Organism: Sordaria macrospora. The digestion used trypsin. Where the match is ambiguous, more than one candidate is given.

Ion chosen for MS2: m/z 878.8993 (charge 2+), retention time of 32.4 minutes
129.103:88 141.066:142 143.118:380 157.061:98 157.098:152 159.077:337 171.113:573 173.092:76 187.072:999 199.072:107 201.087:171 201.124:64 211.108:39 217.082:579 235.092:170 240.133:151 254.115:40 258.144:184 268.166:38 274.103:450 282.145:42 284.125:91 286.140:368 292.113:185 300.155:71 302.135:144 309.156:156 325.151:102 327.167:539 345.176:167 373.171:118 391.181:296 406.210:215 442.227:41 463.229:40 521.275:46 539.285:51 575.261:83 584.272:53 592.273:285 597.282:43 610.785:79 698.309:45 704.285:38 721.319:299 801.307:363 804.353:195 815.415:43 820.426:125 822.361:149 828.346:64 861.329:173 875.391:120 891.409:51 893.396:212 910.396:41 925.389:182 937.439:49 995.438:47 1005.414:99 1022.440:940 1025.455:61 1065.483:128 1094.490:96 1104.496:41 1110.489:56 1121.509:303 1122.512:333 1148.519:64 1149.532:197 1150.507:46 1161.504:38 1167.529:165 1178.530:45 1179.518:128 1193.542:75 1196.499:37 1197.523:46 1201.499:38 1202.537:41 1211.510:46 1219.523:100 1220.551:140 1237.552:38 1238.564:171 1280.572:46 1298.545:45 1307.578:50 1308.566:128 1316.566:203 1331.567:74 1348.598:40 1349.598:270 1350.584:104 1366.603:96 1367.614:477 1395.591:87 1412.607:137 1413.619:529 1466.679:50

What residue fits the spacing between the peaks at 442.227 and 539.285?
The gap comes to 97.058. The residue that fits is proline (P), residue mass 97.053.

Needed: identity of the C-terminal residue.
Serine, i.e. S.

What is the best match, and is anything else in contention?
AVSSPPPNGEETAEVGES, near certain, 99%

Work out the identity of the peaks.
143.118 = a2 | 171.113 = b2 | 217.082 = y2-H2O | 235.092 = y2 | 240.133 = b3-H2O | 258.144 = b3 | 274.103 = y3-H2O | 282.145 = internal SPP | 284.125 = internal ETA-H2O | 286.140 = internal EVG | 292.113 = y3 | 300.155 = internal AEV | 302.135 = internal ETA | 309.156 = internal PPN | 327.167 = b4-H2O | 345.176 = b4 | 373.171 = y4-H2O | 391.181 = y4 | 406.210 = internal PPPN | 442.227 = b5 | 463.229 = internal PPPNG | 521.275 = b6-H2O | 539.285 = b6 | 592.273 = internal PPPNGE | 1065.483 = b11 | 1148.519 = b12-H2O | 1201.499 = y12-NH3 | 1220.551 = b13-NH3 | 1237.552 = b13 | 1298.545 = y13-NH3 | 1348.598 = b14-H2O | 1349.598 = b14-NH3 | 1366.603 = b14 | 1395.591 = y14-NH3 | 1412.607 = y14

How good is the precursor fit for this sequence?
Calculated m/z: 878.8972; error: +2.4 ppm.

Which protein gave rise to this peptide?
PDZ GRASP-type domain-containing protein (SMACR_00391, A0A8S8ZN82), residues 365 to 382.

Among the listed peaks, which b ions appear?
b2, b3, b4, b5, b6, b11, b13 and b14.

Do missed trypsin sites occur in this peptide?
None.